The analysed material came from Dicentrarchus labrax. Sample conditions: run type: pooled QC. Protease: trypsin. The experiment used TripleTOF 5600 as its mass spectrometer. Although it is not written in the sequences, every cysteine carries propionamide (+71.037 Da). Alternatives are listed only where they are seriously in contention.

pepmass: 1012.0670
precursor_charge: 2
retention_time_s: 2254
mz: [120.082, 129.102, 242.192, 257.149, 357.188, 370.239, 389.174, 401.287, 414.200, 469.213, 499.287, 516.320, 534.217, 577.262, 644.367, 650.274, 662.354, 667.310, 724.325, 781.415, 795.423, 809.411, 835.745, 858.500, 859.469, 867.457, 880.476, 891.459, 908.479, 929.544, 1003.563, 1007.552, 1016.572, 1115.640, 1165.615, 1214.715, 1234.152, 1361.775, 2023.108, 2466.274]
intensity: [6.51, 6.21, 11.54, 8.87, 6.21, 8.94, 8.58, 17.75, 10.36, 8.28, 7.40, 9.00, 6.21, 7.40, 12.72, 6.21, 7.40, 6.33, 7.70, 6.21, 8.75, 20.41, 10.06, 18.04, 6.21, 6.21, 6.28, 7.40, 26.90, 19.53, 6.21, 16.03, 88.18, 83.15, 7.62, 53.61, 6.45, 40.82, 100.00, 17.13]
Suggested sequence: LKQEYFVVSATLQDIIR
Assignment confidence: 98%
Modified residues: none | Mass error: +2.2 ppm | Observed mass: 2022.119 Da
Peak labels: 2023.108: precursor, 1016.572: y(9), 1115.640: y(10), 1214.715: y(11), 1361.775: y(12), 908.479: b(7), 809.411: b(6), 929.544: y(8), 858.500: y(7), 401.287: y(3), 1007.552: b(8), 644.367: y(5), 516.320: y(4), 370.239: b(3), 1165.615: b(10), 499.287: b(4), 662.354: b(5), 891.459: y(15)^2, 120.082: immonium F, 859.469: b(15)-H2O^2, 1003.563: precursor-NH3^2